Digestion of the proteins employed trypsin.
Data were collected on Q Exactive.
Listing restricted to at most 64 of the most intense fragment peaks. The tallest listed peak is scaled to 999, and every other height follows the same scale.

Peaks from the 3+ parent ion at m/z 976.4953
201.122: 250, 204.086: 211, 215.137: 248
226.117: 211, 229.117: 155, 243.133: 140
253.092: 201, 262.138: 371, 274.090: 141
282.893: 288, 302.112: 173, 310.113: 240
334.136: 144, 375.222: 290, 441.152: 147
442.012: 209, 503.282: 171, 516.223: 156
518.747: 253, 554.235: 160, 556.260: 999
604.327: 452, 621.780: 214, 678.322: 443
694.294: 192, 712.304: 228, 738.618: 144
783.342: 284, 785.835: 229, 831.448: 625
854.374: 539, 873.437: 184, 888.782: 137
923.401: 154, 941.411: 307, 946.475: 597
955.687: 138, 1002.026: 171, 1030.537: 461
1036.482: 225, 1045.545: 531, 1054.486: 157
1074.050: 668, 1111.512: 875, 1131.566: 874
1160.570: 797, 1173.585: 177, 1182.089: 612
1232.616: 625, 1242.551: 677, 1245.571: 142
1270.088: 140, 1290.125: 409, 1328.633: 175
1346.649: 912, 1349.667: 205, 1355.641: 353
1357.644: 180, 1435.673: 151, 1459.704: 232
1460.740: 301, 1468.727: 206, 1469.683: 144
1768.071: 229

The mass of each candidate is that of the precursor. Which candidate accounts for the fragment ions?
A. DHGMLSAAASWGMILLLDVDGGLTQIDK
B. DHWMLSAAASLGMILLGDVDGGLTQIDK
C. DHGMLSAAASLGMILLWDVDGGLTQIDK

C, i.e. DHGMLSAAASLGMILLWDVDGGLTQIDK. The b and y ions that match come to 16 for A, 9 for B and 25 for C.

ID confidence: confident
Ions assigned: [(201.122, "internal-LS"), (215.137, "internal-LT"), (229.117, "internal-ID"), (253.092, "b2"), (262.138, "y2"), (302.112, "internal-WD"), (310.113, "b3"), (375.222, "y3"), (441.152, "b4"), (503.282, "y4"), (518.747, "b11-H2O^2"), (554.235, "b5"), (556.260, "b12^2"), (604.327, "y5"), (621.780, "b13^2"), (678.322, "b14^2"), (694.294, "b7-H2O"), (712.304, "b7"), (783.342, "b8"), (831.448, "y8"), (854.374, "b9"), (923.401, "b10-H2O"), (941.411, "b10"), (946.475, "y9"), (1036.482, "b11-H2O"), (1045.545, "y10"), (1054.486, "b11"), (1111.512, "b12"), (1160.570, "y11"), (1242.551, "b13"), (1328.633, "y12-H2O"), (1346.649, "y12"), (1355.641, "b14"), (1468.727, "b15")]